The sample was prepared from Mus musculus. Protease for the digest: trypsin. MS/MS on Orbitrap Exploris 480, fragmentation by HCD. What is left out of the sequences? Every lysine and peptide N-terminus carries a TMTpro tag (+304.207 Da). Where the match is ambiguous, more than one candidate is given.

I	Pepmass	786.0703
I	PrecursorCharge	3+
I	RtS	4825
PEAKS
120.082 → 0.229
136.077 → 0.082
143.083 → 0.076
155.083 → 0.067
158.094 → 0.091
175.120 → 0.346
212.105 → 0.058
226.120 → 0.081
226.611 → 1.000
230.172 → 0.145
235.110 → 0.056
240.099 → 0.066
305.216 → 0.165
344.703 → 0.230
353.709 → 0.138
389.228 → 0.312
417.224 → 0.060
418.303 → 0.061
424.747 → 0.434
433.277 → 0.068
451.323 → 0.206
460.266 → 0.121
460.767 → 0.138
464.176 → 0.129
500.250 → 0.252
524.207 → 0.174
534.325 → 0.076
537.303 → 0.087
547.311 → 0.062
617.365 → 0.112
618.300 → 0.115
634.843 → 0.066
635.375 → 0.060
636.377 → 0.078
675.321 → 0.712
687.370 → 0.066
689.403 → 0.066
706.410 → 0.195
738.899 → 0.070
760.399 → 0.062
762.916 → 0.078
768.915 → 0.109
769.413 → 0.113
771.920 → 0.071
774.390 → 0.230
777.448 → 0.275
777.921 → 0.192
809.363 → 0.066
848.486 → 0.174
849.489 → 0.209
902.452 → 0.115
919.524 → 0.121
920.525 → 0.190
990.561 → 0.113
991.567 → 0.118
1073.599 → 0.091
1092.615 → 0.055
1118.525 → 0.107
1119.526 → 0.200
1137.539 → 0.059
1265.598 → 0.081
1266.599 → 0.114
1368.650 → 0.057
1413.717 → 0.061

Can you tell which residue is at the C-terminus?
R (arginine).

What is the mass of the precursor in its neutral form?
2355.189 Da, i.e. (m/z − 1.00728) × 3.

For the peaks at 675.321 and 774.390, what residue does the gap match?
The residue mass of valine (V) is 99.068, which matches the gap of 99.069.

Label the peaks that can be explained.
175.12 y1 +R, 417.22 y5, 618.30 y8 +GGS, 675.32 y9 +G, 774.39 y10 +V, 902.45 y11 +Q, 1118.53 y13 +SE, 1265.60 y14 +F, 433.28 b1 +Q, 534.33 b2 +T, 635.38 b3 +T, 706.41 b4 +A, 777.45 b5 +A, 848.49 b6 +A, 919.52 b7 +A, 990.56 b8 +A, 158.09 y1-NH3, 617.37 b3-H2O, 1073.60 b9-H2O, 120.08 imm F, 305.22 tag ion, 991.57 b8 M+1, 1266.60 y14 M+1

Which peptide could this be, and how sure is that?
QTTAAAAATFSEQVGGGSGGAGR
Est. probability: 0.99

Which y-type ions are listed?
y1, y5, y8, y9, y10, y11, y13 and y14.

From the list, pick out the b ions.
b1, b2, b3, b4, b5, b6, b7 and b8.

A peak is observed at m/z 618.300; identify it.
The ion at m/z 618.300 is y8, corresponding to the last 8 residues (GGSGGAGR), charge 1+.